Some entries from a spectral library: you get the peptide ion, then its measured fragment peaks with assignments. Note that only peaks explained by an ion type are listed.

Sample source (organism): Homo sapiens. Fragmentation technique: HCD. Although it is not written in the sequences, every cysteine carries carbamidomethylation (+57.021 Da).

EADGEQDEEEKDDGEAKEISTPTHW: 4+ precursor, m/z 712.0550
```text
* mz=540.2600 ab=100.0 ion=y4
* mz=342.1574 ab=92.2 ion=y2
* mz=728.3437 ab=62.5 ion=y6
* mz=970.4700 ab=60.5 ion=y8
* mz=841.4238 ab=57.2 ion=y7
* mz=355.1272 ab=56.3 ion=b4-H2O
* mz=298.1036 ab=53.7 ion=b3-H2O
* mz=986.4639 ab=53.4 ion=y17++
* mz=302.0990 ab=41.7 ion=int. DGE
* mz=641.3035 ab=39.8 ion=y5
* mz=244.0930 ab=29.2 ion=int. ADG
* mz=284.0880 ab=25.6 ion=int. DGE-H2O
* mz=793.3464 ab=15.2 ion=y14++
* mz=324.1477 ab=14.2 ion=y2-H2O
* mz=585.3085 ab=13.1 ion=y10++
* mz=373.1351 ab=12.3 ion=b4
* mz=1098.5559 ab=11.4 ion=y9
* mz=484.1678 ab=11.2 ion=b5-H2O
* mz=678.3290 ab=10.3 ion=y12++
* mz=549.7846 ab=10.0 ion=y9++
* mz=201.0882 ab=9.6 ion=b2
```
Conf.: confident, 99%

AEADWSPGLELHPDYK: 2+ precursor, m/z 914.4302
```text
* mz=1168.5995 ab=100.0 ion=y10
* mz=522.2561 ab=60.1 ion=y4
* mz=201.0871 ab=53.2 ion=b2
* mz=1255.6318 ab=39.8 ion=y11
* mz=310.1761 ab=36.2 ion=y2
* mz=387.1505 ab=34.3 ion=b4
* mz=647.3511 ab=34.2 ion=int. PGLELH
* mz=159.0917 ab=29.1 ion=Imm-W
* mz=173.0921 ab=21.5 ion=a2
* mz=584.8032 ab=18.2 ion=y10++
* mz=660.2623 ab=18.1 ion=b6
* mz=545.2355 ab=17.5 ion=a5
* mz=659.3140 ab=16.4 ion=y5
* mz=129.1024 ab=15.5 ion=y1-H2O
* mz=573.2303 ab=14.5 ion=b5
* mz=272.1241 ab=13.6 ion=b3
* mz=147.1128 ab=13.1 ion=y1
* mz=187.0715 ab=12.0 ion=int. AD
* mz=1071.5470 ab=10.8 ion=y9
* mz=1441.7115 ab=9.8 ion=y12
* mz=772.3993 ab=9.6 ion=y6
* mz=274.1185 ab=9.1 ion=int. WS
* mz=901.4410 ab=9.0 ion=y7
* mz=316.1138 ab=8.8 ion=int. EAD
* mz=302.1138 ab=8.5 ion=int. DW
* mz=628.3217 ab=8.5 ion=y11++
* mz=369.1400 ab=7.4 ion=b4-H2O
* mz=1306.6083 ab=7.4 ion=b12
* mz=397.2069 ab=7.3 ion=int. PGLE
* mz=510.2921 ab=7.3 ion=int. PGLEL
* mz=642.2518 ab=7.2 ion=b6-H2O
* mz=373.1528 ab=6.9 ion=int. ADW
* mz=641.3030 ab=6.9 ion=y5-H2O
* mz=130.0865 ab=6.8 ion=y1-NH3
* mz=155.0815 ab=6.2 ion=int. PG
* mz=102.0554 ab=6.2 ion=Imm-E
* mz=298.1031 ab=6.0 ion=int. EAD-H2O
```
Conf.: confident, 99%